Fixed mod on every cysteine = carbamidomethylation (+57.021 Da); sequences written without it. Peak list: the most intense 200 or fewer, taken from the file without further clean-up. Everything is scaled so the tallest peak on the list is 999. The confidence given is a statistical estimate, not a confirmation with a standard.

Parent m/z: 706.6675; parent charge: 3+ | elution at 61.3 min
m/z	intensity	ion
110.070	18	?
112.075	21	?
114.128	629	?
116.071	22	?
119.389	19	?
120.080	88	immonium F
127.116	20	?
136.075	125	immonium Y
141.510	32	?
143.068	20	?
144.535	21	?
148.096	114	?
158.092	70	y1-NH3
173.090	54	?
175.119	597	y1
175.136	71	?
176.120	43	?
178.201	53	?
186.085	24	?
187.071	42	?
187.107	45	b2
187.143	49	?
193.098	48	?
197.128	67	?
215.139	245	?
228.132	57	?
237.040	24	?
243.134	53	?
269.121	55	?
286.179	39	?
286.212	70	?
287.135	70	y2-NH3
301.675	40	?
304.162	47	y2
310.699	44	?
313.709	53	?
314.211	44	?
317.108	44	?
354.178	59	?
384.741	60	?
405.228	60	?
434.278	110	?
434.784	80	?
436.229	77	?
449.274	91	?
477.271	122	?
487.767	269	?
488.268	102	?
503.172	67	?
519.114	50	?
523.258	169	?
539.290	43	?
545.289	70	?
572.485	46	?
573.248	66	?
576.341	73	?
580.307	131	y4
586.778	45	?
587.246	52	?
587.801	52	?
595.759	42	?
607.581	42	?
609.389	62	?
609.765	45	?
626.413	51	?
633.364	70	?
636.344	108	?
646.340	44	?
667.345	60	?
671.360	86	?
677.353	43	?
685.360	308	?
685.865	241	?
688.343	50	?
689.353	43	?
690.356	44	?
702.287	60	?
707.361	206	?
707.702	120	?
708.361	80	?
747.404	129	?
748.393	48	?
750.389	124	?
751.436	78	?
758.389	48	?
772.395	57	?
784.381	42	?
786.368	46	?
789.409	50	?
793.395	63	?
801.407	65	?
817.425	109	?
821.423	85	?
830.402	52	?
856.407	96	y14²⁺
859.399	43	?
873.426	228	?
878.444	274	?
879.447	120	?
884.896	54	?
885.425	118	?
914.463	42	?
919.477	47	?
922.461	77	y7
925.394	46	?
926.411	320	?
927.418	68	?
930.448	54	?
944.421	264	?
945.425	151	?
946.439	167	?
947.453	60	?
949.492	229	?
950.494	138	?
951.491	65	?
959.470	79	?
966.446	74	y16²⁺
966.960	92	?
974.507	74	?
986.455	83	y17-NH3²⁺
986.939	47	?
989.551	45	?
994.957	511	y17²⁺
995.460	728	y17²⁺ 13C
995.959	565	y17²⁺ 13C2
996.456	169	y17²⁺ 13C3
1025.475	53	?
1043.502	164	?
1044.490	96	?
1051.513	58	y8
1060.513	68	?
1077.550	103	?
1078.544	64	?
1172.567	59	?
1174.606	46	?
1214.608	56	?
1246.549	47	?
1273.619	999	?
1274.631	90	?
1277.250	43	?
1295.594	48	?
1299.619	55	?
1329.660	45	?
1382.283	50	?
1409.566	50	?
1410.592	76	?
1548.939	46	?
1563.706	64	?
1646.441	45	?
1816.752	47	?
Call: [+28.0313]-TGYGGGFNERENVEYIER, 0.40
Observed mass: 2116.981 Da

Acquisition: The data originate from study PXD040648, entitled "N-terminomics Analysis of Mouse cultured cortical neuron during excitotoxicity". Biological source: Mus musculus. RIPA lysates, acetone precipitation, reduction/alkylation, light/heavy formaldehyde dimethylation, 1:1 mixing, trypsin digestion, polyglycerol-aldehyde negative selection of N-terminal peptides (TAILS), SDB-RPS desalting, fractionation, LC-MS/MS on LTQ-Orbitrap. Sample conditions: strain: C57BL/6; material: primary cortical neurons (embryonic, 7 days in vitro); medium: neurobasal medium with B27; extract: N-terminal peptide enrichment (TAILS); fraction: fraction 1. The digest was prepared with trypsin. Recorded with HCD fragmentation (instrument: LTQ Orbitrap).